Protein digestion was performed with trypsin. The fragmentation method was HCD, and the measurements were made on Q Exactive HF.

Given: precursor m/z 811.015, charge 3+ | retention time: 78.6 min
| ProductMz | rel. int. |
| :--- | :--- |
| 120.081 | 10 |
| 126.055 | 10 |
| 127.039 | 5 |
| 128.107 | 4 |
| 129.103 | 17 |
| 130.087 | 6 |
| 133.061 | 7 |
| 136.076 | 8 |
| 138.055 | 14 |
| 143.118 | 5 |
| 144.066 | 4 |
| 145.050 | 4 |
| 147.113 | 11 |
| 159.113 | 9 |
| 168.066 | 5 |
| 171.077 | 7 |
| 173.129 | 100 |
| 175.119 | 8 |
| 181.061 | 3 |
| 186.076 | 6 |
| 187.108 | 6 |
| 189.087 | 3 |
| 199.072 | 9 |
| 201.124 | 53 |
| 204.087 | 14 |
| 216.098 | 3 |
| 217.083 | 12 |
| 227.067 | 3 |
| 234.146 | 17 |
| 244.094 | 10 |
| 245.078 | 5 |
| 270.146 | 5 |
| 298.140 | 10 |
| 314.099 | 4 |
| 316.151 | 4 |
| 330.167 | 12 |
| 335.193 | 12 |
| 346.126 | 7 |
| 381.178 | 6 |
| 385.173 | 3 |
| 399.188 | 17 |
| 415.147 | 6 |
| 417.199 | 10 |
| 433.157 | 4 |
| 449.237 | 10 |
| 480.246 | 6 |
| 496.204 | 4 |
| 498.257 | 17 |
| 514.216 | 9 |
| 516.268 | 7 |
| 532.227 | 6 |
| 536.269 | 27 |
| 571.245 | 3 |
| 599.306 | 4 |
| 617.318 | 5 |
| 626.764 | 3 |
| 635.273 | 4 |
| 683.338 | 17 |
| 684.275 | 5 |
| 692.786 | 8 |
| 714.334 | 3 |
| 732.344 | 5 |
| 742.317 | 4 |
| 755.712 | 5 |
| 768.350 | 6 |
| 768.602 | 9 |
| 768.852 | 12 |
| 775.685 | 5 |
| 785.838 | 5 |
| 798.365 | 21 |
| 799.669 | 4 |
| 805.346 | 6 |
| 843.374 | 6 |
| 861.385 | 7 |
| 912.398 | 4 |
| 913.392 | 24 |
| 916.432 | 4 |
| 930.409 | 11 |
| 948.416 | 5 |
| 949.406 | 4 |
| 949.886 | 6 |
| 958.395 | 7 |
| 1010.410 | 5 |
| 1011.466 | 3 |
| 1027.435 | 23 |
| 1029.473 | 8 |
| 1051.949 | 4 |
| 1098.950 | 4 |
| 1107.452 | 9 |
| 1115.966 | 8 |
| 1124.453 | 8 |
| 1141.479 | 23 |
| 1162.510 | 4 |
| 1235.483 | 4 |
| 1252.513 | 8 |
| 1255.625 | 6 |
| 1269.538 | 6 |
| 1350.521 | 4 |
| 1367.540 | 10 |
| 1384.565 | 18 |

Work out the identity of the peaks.
147.113: y1
234.146: y2
335.193: y3
449.237: y4
536.269: y5
683.338: y6
798.365: y7
913.392: y8
1027.435: y9
514.216: y9^2
1141.479: y10
571.245: y10^2
1269.538: y11
635.273: y11^2
1384.565: y12
692.786: y12^2
742.317: y13^2
785.838: y14^2
958.395: y17^2
1115.966: y20^2
201.124: b2
330.167: b3
417.199: b4
516.268: b5
617.318: b6
732.344: b7
861.385: b8
948.416: b9
1162.510: b11
129.103: y1-H2O
130.087: y1-NH3
1010.410: y9-NH3
1124.453: y10-NH3
1252.513: y11-NH3
626.764: y11-NH3^2
1367.540: y12-NH3
684.275: y12-NH3^2
949.886: y17-NH3^2
1107.452: y20-NH3^2
399.188: b4-H2O
498.257: b5-H2O
599.306: b6-H2O
714.334: b7-H2O
843.374: b8-H2O
930.409: b9-H2O
1029.473: b10-H2O
173.129: a2
805.346: prec-NH3^3
159.113: int SV-CO
171.077: int TS-H2O
187.108: int SV
189.087: int TS
199.072: int ES-H2O
216.098: int NT
217.083: int ES
227.067: int DE-H2O
244.094: int DQ
245.078: int DE
298.140: int VES-H2O
316.151: int VES
346.126: int TDE
433.157: int TDES
120.081: imm. F

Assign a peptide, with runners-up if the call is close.
TVESVTDESVDQNNDDFSNTSK (confident, 99%)